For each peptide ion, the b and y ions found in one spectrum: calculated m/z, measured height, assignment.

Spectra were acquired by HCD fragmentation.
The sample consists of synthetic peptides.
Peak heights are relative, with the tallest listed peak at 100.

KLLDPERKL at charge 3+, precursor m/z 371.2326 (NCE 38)
{132.102, 14%} y1
{242.186, 4%} b2
{260.197, 9%} y2
{321.700, 37%} y5 2+
{355.270, 4%} b3
{379.214, 3%} y6 2+
{416.298, 23%} y3
{426.751, 3%} b7 2+
{470.297, 6%} b4
{545.341, 64%} y4
{642.393, 100%} y5
{757.420, 15%} y6
{870.504, 7%} y7

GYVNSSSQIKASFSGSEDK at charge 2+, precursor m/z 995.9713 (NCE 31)
{147.113, 18%} y1
{221.092, 86%} b2
{262.140, 58%} y2
{320.160, 43%} b3
{434.203, 11%} b4
{478.214, 20%} y4
{535.236, 37%} y5
{622.268, 53%} y6
{769.336, 38%} y7
{779.373, 19%} y15 2+
{836.395, 55%} y16 2+
{856.368, 65%} y8
{885.929, 42%} y17 2+
{927.405, 100%} y9
{1055.500, 72%} y10
{1168.584, 35%} y11
{1383.675, 15%} y13

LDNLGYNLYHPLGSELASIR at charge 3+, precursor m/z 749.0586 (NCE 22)
{175.119, 4%} y1
{229.118, 20%} b2
{343.161, 26%} b3
{456.245, 15%} b4
{521.798, 6%} y10 2+
{590.328, 6%} y11 2+
{671.859, 6%} y12 2+
{728.401, 9%} y13 2+
{785.423, 19%} y14 2+
{866.954, 22%} y15 2+
{895.465, 100%} y16 2+
{900.452, 4%} b16 2+
{952.007, 10%} y17 2+
{1009.029, 19%} y18 2+
{1042.589, 6%} y10
{1066.542, 11%} y19 2+

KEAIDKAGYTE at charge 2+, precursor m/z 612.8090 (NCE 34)
{148.060, 43%} y1
{249.108, 100%} y2
{258.145, 34%} b2
{329.182, 26%} b3
{407.227, 2%} b8 2+
{412.171, 6%} y3
{442.266, 25%} b4
{488.759, 10%} b9 2+
{539.282, 20%} b10 2+
{540.230, 6%} y5
{557.293, 31%} b5
{668.325, 32%} y6
{685.388, 19%} b6
{756.425, 9%} b7
{783.352, 59%} y7
{813.446, 10%} b8
{896.436, 32%} y8
{967.473, 89%} y9
{976.510, 26%} b9
{1077.557, 3%} b10
{1096.516, 52%} y10

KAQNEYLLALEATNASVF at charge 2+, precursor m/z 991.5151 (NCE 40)
{166.086, 19%} y1
{200.139, 10%} b2
{265.155, 13%} y2
{328.198, 18%} b3
{442.241, 8%} b4
{516.280, 44%} b9 2+
{571.283, 25%} b5
{572.822, 6%} b10 2+
{637.343, 2%} b11 2+
{723.385, 2%} b13 2+
{734.347, 36%} b6
{815.925, 3%} b15 2+
{847.431, 96%} b7
{960.515, 60%} b8
{1031.552, 100%} b9
{1144.636, 23%} b10
{1273.679, 5%} b11